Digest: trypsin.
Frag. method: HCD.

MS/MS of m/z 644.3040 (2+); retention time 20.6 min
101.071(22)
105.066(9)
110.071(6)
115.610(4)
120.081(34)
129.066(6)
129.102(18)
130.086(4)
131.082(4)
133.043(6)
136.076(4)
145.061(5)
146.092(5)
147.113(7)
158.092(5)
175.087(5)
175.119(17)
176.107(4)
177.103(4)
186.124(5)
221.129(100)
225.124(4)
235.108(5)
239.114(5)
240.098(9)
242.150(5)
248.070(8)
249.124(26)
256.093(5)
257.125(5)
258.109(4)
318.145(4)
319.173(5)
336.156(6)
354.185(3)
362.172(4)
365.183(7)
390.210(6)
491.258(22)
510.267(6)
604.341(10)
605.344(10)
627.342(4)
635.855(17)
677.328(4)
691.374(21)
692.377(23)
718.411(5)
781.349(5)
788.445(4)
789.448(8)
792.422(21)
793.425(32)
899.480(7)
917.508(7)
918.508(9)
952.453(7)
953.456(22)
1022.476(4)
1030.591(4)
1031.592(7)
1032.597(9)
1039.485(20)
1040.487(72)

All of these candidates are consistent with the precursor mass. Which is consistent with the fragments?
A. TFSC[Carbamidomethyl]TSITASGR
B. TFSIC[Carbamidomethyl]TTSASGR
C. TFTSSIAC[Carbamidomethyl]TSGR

Final answer: A, TFSC[Carbamidomethyl]TSITASGR.

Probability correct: 99%
Fragment matches: 120.081 -> Imm-F; 133.043 -> Imm-C(cam); 145.061 -> internal SG; 158.092 -> y1-17; 175.119 -> y1; 221.129 -> a2; 235.108 -> internal FS; 248.070 -> internal SC[Carbamidomethyl]; 249.124 -> b2; 318.145 -> b3-18; 319.173 -> y3; 336.156 -> b3; 390.210 -> y4; 491.258 -> y5; 604.341 -> y6; 691.374 -> y7; 792.422 -> y8; 952.453 -> y9; 1039.485 -> y10